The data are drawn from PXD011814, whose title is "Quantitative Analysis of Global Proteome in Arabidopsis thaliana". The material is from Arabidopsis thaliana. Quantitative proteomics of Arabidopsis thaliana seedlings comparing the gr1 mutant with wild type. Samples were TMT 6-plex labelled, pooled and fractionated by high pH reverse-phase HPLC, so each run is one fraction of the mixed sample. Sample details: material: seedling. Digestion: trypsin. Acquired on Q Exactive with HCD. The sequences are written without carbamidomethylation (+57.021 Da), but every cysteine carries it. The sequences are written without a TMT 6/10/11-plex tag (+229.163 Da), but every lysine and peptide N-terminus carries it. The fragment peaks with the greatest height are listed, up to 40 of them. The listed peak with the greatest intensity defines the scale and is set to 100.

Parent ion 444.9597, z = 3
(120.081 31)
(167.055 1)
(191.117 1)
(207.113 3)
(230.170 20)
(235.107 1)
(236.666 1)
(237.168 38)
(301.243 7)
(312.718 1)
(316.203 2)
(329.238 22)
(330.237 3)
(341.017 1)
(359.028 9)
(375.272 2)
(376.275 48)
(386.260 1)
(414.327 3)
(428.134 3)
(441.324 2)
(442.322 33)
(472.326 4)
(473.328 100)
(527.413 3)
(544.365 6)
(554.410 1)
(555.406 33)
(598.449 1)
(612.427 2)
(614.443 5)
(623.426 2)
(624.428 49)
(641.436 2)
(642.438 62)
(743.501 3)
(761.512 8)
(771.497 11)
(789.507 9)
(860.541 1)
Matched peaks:
120.08: immonium F
207.11: int SF-CO
230.17: cleaved tag
235.11: int SF
237.17: y2 2+
301.24: a1
329.24: b1
376.28: y1
414.33: a2
442.32: b2
473.33: y2
527.41: a3
544.37: y3
555.41: b3
614.44: a4
624.43: b4-H2O
642.44: b4
761.51: a5
771.50: b5-H2O
789.51: b5
860.54: b6
Suggested sequence: VILSFAPK
Probability: 0.99
Modifications: only the fixed ones
Molecular formula: C59[13C]8H111N11[15N]2O14
Calculated monoisotopic mass: 1331.8583 Da
Share of listed intensity explained: 92%
Cleavages seen: 7 of 7
From protein: Magnesium protoporphyrin IX methyltransferase, chloroplastic (CHLM, Q9SW18)
Protein positions: 242-249
Measured neutral mass: 1331.857 Da
Order not fixed by the main ion series: none